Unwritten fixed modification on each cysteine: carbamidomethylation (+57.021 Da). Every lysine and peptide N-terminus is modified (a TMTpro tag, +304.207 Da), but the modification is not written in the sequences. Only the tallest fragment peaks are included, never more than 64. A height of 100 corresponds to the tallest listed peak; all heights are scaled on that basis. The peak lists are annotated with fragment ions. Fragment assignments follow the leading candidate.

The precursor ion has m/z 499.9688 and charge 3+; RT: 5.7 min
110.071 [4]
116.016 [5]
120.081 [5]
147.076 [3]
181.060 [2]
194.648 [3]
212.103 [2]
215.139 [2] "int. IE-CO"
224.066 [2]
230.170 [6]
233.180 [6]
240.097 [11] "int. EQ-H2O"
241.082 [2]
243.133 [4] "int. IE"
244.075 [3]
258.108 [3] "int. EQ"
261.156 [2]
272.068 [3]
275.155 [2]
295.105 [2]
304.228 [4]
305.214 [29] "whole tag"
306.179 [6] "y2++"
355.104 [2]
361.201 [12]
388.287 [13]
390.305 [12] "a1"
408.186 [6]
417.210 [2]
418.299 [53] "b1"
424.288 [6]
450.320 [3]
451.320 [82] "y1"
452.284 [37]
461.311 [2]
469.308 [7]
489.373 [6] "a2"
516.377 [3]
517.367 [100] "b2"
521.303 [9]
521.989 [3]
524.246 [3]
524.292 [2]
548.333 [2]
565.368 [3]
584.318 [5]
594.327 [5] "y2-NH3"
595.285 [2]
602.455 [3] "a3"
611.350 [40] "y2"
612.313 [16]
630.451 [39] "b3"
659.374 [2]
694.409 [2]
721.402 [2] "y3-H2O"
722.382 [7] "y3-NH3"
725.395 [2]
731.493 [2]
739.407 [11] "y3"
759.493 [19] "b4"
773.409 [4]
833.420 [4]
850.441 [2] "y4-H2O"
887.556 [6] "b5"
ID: LVIEQCK (0.99)
Monoisotopic mass: 1496.8882 Da; Mass error: -2.4 ppm; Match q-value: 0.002; From protein: T-complex protein 1 subunit epsilon (CCT5, P48643); Position in protein: 372-378; Protein's organism: Homo sapiens; Measured neutral mass: 1496.885 Da; Termini: one end was not made by the enzyme; Residues the ladder does not order: none

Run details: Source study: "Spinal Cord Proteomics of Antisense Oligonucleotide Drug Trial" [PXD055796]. Sample species: Homo sapiens. Sample conditions: run type: fraction series; material: spinal cord tissue; extract: high-pH reversed-phase peptide fraction; fraction: 06. Digestion: trypsin. Instrument used: Orbitrap Astral. Fragmentation used: HCD.